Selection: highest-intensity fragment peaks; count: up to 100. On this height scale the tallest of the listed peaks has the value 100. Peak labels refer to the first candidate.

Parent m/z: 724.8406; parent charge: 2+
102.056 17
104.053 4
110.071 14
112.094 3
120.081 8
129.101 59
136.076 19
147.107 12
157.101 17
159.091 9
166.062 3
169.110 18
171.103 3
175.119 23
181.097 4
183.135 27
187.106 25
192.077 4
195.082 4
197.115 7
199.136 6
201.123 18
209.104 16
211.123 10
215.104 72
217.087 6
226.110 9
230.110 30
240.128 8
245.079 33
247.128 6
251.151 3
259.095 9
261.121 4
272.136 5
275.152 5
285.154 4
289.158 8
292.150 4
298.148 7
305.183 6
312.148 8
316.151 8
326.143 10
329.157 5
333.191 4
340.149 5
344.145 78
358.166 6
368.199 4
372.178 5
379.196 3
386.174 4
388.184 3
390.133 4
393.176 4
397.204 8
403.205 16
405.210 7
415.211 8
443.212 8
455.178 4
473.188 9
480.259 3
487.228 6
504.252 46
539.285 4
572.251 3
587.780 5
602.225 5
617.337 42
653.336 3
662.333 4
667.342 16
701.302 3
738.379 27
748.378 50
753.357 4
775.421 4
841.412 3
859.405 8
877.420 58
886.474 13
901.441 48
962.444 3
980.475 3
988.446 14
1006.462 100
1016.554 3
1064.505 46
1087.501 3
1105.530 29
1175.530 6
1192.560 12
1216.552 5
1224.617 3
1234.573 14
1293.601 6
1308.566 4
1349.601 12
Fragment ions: 175.119 y1, 403.205 y3, 504.252 y4, 617.337 y5, 748.378 y6, 877.420 y7, 1006.462 y8, 1105.530 y9, 1234.573 y10, 1349.601 y11, 215.104 b2, 344.145 b3, 443.212 b4, 572.251 b5, 701.302 b6, 272.136 y2-NH3, 386.174 y3-NH3, 487.228 y4-NH3, 859.405 y7-H2O, 988.446 y8-H2O, 1216.552 y10-H2O, 187.106 a2, 316.151 a3, 245.079 internal DE, 390.133 internal EEM, 473.188 internal DEVE, 102.056 Imm-E, 104.053 Imm-M
Candidate sequences: {"VDEVEEMLTNNR": "99%"}
Mods: none
Chemical formula: C58H97N17O24S
Calculated monoisotopic mass: 1447.6613 Da
Precursor mass error: +3.7 ppm
Backbone bonds with an ion: 10 of 11
Protein: NADH dehydrogenase [ubiquinone] iron-sulfur protein 2, mitochondrial (NDUFS2, A0A8V1AEY5)
Position in protein: 379-390
Protein's organism: Gallus gallus
Order not fixed by the main ion series: none
Another precursor seems to contribute: GVTQYYAYVTER, charge 2, m/z 725.36; its peaks: 405.210 y3, 667.342 y5, 738.379 y6, 901.441 y7, 1064.505 y8, 1192.560 y9

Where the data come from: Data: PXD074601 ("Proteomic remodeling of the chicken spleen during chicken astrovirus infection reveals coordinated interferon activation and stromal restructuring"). Sample organism: Gallus gallus. Experimental condition: strain: specific-pathogen-free White Leghorn; material: spleen; time: 4 days post-infection. Cleaved with trypsin. Instrument: Q Exactive.